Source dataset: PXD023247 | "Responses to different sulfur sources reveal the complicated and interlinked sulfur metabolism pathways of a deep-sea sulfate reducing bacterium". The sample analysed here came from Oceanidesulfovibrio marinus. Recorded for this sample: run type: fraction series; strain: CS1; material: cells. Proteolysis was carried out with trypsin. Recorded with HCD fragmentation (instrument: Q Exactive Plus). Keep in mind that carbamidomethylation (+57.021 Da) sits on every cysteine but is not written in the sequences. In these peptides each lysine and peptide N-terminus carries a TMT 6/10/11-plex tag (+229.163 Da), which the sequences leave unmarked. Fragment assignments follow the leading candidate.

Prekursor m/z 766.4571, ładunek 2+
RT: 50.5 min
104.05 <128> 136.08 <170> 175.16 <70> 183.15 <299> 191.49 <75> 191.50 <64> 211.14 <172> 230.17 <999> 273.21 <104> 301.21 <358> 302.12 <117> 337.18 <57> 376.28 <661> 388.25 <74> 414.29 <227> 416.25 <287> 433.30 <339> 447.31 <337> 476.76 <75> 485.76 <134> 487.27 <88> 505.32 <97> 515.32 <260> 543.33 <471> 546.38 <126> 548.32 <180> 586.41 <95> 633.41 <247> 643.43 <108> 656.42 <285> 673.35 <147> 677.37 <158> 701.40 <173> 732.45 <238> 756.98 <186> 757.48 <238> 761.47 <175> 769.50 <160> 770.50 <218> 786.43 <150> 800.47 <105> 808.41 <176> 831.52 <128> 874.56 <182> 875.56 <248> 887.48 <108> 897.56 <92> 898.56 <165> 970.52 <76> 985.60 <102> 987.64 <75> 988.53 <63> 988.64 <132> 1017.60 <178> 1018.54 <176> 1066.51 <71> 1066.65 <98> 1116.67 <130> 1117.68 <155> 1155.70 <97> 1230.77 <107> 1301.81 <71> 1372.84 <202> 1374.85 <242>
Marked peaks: 376.28 = y1, 505.32 = y2, 732.45 = y5, 831.52 = y6, 1017.60 = y7, 1116.67 = y8, 416.25 = b1, 515.32 = b2, 701.40 = b3, 800.47 = b4, 388.25 = a1, 230.17 = tag ion
Leading candidate: WVWVGAVEK (almost certain, 99%)
Intensity explained: 28%
Backbone bonds with an ion: 6 of 8
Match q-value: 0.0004
Measured neutral mass: 1530.900 Da